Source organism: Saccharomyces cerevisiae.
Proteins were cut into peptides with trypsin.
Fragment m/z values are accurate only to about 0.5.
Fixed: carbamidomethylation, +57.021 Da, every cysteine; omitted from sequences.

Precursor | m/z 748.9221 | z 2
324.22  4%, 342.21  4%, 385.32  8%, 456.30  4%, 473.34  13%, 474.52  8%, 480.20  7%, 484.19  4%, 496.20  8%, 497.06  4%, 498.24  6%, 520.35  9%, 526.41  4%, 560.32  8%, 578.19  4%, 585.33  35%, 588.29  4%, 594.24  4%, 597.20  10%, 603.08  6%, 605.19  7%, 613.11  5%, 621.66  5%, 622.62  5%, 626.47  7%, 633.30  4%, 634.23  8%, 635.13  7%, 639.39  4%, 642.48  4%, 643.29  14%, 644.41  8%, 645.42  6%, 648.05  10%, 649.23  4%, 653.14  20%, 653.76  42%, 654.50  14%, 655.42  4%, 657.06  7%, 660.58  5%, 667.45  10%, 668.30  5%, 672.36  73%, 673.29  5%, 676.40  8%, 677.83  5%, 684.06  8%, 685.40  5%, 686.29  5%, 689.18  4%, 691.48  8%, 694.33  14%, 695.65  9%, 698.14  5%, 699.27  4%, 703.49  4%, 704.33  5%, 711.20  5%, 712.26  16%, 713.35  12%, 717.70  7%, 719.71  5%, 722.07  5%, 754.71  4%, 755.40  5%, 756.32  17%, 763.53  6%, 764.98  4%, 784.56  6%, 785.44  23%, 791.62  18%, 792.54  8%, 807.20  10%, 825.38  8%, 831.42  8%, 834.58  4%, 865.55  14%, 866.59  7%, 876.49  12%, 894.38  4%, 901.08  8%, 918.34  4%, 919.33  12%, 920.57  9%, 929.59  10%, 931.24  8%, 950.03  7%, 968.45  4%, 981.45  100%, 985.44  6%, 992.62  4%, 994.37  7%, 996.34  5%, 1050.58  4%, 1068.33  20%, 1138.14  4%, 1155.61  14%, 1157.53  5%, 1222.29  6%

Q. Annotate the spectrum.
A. 585.33 y_5; 672.36 y_6 +S; 785.44 y_7 +L; 981.45 y_9 +PV; 1155.61 y_11 +SS; 342.21 b_3 +EVL; 712.26 b_7; 825.38 b_8 +L; 1050.58 y_10-H2O; 324.22 b_3-H2O; 498.24 b_5-H2O; 694.33 b_7-H2O; 894.38 b_9-H2O; 673.29 y_6 iso1

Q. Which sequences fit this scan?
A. EVLSSPVLSPNVQK [99%]